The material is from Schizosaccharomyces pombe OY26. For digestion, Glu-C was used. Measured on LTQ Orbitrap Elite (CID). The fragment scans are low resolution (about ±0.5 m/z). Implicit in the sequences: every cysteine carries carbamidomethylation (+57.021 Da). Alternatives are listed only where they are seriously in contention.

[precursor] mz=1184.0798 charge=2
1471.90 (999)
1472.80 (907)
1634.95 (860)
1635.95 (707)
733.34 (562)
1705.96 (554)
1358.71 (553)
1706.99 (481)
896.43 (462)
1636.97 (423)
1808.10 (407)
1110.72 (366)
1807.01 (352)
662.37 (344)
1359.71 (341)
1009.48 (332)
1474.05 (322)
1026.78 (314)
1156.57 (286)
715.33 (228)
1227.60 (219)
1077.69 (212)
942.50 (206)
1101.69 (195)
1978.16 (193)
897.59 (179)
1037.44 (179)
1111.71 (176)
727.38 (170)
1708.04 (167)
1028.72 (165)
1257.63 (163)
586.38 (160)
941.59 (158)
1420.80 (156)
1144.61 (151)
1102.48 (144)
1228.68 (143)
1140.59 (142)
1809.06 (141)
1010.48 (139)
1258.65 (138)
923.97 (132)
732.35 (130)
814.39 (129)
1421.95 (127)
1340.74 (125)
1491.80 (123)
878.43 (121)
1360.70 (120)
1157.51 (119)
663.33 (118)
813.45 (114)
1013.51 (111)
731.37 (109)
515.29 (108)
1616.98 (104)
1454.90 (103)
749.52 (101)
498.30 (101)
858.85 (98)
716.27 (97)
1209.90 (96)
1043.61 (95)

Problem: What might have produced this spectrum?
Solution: TITGPKSQGASQAMLYATGLNEE [99%]

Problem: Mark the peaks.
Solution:
662.37,y6
733.34,y7
896.43,y8
1009.48,y9
1140.59,y10
1026.78,y20++
813.45,b8
941.59,b10
1028.72,b11
1156.57,b12
1227.60,b13
1358.71,b14
1471.90,b15
1634.95,b16
1705.96,b17
1807.01,b18
1110.72,b22++
715.33,y7-H2O
878.43,y8-H2O
1340.74,b14-H2O
1454.90,b15-NH3
1616.98,b16-H2O
663.33,y6 isotope
716.27,y7-H2O isotope
897.59,y8 isotope
1157.51,b12 isotope
1228.68,b13 isotope
1359.71,b14 isotope
1472.80,b15 isotope
1635.95,b16 isotope
1706.99,b17 isotope
1808.10,b18 isotope

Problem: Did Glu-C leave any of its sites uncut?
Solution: The number of missed sites is 1: after E22.